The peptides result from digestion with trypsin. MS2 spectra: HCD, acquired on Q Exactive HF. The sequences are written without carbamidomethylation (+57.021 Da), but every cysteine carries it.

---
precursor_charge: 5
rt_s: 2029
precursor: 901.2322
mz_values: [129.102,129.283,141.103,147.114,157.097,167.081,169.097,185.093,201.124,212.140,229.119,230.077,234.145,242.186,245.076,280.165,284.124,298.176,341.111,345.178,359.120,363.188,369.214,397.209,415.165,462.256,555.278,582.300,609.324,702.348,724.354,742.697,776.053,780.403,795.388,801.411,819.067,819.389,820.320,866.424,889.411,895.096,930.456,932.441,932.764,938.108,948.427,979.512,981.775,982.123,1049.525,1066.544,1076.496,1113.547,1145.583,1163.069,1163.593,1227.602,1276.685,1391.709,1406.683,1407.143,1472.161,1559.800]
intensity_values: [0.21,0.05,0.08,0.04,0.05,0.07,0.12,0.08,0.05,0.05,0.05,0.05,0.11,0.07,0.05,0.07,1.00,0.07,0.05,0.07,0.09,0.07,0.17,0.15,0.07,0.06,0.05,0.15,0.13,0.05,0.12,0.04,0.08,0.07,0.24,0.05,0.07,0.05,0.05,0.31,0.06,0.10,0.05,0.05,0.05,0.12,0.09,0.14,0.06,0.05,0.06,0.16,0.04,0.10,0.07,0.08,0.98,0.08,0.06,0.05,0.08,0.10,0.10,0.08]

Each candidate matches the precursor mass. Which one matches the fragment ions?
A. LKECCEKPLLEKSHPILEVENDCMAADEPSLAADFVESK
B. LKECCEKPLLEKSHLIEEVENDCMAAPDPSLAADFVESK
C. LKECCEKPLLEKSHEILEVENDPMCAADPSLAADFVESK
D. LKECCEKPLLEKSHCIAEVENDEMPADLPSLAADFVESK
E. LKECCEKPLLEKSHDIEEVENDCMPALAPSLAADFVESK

Option: D; peptide: LKECCEKPLLEKSHCIAEVENDEMPADLPSLAADFVESK. Number of matched b and y ions: 15 for A, 15 for B, 15 for C, 27 for D and 15 for E.

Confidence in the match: 99%
Peak labels:
  129.102 y1-H2O
  141.103 int. PA-CO
  147.114 y1
  157.097 int. PS-CO
  167.081 int. PS-H2O
  169.097 int. PA
  185.093 int. PS
  201.124 int. SL
  229.119 int. EV
  230.077 int. ND
  234.145 y2
  242.186 b2
  245.076 int. DE
  280.165 int. LPS-H2O
  284.124 int. PAD
  298.176 int. LPS
  341.111 int. END-H2O
  345.178 y3-H2O
  359.120 int. END
  363.188 y3
  369.214 int. PSLA
  397.209 int. PADL
  415.165 int. MPAD
  462.256 y4
  555.278 int. PSLAAD
  582.300 y11++
  609.324 y5
  724.354 y6
  742.697 b18+++
  780.403 y15++
  795.388 y7
  820.320 b6
  866.424 y8
  895.096 b22+++
  938.108 b23+++
  948.427 b7
  979.512 y9
  981.775 b24+++
  1049.525 y10-NH3
  1066.544 y10
  1113.547 b18++
  1145.583 y11-H2O
  1163.069 b19++
  1163.593 y11
  1227.602 b20++
  1276.685 y12
  1391.709 y13
  1472.161 b24++
  1559.800 y15